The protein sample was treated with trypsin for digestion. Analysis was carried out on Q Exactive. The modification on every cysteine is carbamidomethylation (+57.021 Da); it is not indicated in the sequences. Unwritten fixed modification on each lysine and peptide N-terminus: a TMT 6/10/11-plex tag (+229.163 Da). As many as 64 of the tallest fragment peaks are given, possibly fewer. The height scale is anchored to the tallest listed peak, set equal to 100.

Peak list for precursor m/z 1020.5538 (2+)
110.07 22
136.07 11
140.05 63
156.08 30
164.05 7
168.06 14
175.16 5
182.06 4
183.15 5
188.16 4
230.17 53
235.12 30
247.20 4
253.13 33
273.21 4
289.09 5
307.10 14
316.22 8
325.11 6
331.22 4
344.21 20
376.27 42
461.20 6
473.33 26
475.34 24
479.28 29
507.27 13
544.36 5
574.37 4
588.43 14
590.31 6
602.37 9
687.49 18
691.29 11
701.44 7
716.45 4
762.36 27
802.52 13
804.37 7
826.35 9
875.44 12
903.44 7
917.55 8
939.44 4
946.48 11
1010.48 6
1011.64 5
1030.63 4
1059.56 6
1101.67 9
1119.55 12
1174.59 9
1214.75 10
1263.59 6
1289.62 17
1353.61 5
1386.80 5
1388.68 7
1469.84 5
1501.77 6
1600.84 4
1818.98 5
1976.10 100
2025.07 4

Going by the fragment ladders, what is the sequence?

The 2+ precursor at m/z 1020.5538 corresponds to a neutral mass of 2039.093 Da.

y ions in order from the C-terminus, measured from water plus a proton (19.018):
y1 376.27: +357.25 = K(+229.16)
y2 475.34: +99.07 = V
y3 588.43: +113.09 = L/I
y4 687.49: +99.06 = V
y5 802.52: +115.03 = D
y6 917.55: +115.03 = D
y7 1030.63: +113.08 = L/I
y8 1101.67: +71.04 = A
y9 1214.75: +113.08 = L/I
y11 1386.80: +172.05 = a gap (could be D + G, in either order)
Remainder from the last y ion to MH+: 653.30 = a gap that this step does not resolve

In the b series, reading runs from the N-terminus and begins at a proton (1.007):
b1 344.21: +343.20 = N with the terminal +229.16
b2 507.27: +163.06 = Y
b 826.35: +319.08 = a gap that this step does not resolve
b 939.44: +113.09 = L/I
b 1010.48: +71.04 = A
b 1353.61: +343.13 = a gap that this step does not resolve

From b 507.27, y 1386.80 and the neutral mass: 147.04 = M(+15.99)

Partial sequence: NYM[+15.9949]{172.05}LALDDVLVK. Leu and Ile weigh the same, so both are written L.

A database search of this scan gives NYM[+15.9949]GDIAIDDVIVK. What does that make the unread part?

- GD: calculated 172.048, observed 172.05
The peptide's calculated mass is 2039.101 Da.

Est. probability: 99%
Ion assignments:
whole tag: 230.17
y(1): 376.27
a(2): 479.28
b(5)-CH4SO: 762.36
y(2): 475.34
b(1): 344.21
y(4): 687.49
b(10)-CH4SO: 1289.62
y(3): 588.43
y(5): 802.52
b(2): 507.27
b(6)-CH4SO: 875.44
imm Y: 136.07
b(7)-CH4SO: 946.48
y(9): 1214.75
b(5): 826.35
y(8): 1101.67
b(9)-CH4SO: 1174.59
y(6): 917.55
a(1): 316.22
b(11)-CH4SO: 1388.68
b(7): 1010.48
b(8)-CH4SO: 1059.56
b(12)-CH4SO: 1501.77
b(3)-CH4SO: 590.31
b(10): 1353.61
y(12)-CH4SO: 1469.84
y(11): 1386.80
y(7): 1030.63
b(13)-CH4SO: 1600.84
b(6): 939.44